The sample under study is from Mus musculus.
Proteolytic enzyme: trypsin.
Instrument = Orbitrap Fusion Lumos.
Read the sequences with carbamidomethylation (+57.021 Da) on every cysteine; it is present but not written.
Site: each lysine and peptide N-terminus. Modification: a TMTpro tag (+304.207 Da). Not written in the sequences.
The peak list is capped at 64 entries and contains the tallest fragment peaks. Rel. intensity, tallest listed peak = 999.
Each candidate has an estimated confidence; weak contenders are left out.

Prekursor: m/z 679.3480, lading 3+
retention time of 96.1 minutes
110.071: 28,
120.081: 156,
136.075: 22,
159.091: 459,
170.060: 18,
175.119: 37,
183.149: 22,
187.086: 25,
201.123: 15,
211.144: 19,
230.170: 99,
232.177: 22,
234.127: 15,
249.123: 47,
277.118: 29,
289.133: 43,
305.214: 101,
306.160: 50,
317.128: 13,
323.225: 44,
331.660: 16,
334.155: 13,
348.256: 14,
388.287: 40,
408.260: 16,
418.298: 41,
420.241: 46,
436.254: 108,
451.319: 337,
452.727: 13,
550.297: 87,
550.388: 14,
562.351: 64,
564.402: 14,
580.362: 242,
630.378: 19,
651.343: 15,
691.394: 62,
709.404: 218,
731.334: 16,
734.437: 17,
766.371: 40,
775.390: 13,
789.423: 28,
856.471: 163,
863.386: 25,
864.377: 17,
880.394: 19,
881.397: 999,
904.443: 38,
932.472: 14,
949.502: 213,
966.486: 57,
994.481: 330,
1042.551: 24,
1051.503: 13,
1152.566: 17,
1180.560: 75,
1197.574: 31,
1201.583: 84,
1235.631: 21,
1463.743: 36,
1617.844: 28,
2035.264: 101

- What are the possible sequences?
  MNESDIWFEEK
ID confidence: 99%

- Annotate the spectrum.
  120.081: F immonium
159.091: W immonium
249.123: internal-FE-CO
277.118: internal-FE
305.214: whole tag
306.160: internal-WF-CO
334.155: internal-WF
408.260: a1
436.254: b1
451.319: y1
550.297: b2
562.351: y2-H2O
580.362: y2
651.343: a3
691.394: y3-H2O
709.404: y3
766.371: b4
856.471: y4
863.386: b5-H2O
864.377: b5-NH3
881.397: b5
966.486: a6
994.481: b6
1042.551: y5
1152.566: a7
1180.560: b7

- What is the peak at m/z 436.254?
  The ion b1 accounts for m/z 436.254: the first residue (M), charge 1+.

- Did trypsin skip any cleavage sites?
  None.